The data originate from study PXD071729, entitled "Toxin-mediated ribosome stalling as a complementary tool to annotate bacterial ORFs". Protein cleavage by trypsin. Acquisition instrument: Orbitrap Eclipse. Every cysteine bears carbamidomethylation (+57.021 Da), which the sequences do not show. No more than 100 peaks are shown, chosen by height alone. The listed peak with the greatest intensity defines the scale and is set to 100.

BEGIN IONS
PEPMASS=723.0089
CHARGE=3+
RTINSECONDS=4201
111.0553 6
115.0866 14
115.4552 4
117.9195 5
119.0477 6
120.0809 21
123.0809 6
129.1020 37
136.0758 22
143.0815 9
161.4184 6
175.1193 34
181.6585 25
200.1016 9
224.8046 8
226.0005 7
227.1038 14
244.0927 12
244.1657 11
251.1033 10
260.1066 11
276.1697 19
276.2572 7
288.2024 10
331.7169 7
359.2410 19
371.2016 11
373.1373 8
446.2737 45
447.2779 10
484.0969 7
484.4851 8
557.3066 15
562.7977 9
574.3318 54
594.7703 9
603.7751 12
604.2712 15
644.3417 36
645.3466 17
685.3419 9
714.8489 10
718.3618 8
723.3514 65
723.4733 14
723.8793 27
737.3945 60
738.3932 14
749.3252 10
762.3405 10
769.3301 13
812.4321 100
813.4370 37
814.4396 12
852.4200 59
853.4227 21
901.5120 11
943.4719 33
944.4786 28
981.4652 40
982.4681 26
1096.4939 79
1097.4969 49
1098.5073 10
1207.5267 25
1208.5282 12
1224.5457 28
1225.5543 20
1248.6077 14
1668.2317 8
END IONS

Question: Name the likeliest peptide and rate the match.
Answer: AAFKPEPAMQDEDYQSALR
Estimated probability: 99%
Alternatives: none found

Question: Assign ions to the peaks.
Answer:
mz,ion
812.4321,b8
1096.4939,y9
737.3945,y6
852.4200,y7
574.3318,y5
1097.4969,y9 isotope
446.2737,y4
981.4652,y8
813.4370,b8 isotope
644.3417,b6
175.1193,y1
943.4719,b9
944.4786,b9 isotope
1224.5457,y10
982.4681,y8 isotope
1207.5267,y10-NH3
136.0758,Imm-Y
853.4227,y7 isotope
120.0809,Imm-F
1225.5543,y10 isotope
276.1697,int FK
359.2410,y3
645.3466,b6 isotope
557.3066,y5-NH3
604.2712,y10-NH3++
738.3932,y6 isotope
115.0866,a2
227.1038,int PE
814.4396,b8 2nd isotope
603.7751,y10-H2O++
244.0927,int QD
1208.5282,y10-NH3 isotope
260.1066,int MQ
371.2016,b7++
1098.5073,y9 2nd isotope
447.2779,y4 isotope
288.2024,y2
762.3405,y13++
143.0815,b2
373.1373,int QDE